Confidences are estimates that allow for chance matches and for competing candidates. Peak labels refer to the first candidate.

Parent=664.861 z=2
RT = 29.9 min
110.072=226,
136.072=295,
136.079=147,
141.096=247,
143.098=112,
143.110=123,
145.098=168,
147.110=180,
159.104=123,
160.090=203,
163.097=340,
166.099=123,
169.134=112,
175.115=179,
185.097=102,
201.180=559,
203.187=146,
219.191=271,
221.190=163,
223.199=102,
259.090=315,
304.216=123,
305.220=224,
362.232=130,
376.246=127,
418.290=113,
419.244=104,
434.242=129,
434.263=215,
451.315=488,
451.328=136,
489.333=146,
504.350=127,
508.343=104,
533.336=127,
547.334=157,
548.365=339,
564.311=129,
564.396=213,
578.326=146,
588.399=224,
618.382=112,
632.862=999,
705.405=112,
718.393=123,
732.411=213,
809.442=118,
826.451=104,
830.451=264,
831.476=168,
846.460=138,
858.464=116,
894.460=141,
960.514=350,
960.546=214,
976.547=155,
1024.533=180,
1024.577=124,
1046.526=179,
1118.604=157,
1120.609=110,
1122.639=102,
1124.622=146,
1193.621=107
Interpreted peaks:
  434.26 b1
  547.33 b2
  564.31 y4
  618.38 b3
  718.39 y6-CH4SO
  831.48 y7-CH4SO
  894.46 b5
Possible peptides:
- (itraq8)-ELAM(ox)EFLR: very likely
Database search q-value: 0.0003
Source protein: Molybdate/tungstate-binding protein WtpA (TEU_00085, A0A097QQW7)
Residues: 293-300
Protein's organism: Thermococcus eurythermalis
Measured neutral mass: 1327.707 Da
Order taken from the database: F6-R8

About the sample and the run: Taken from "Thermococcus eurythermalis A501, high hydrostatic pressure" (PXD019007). Sample origin: Thermococcus eurythermalis. Sample details: strain: A501; material: cells; medium: Thermococcales rich medium; genome: CP008887-CP008888. Digestion enzyme: trypsin. The peptides were measured on TripleTOF 5600.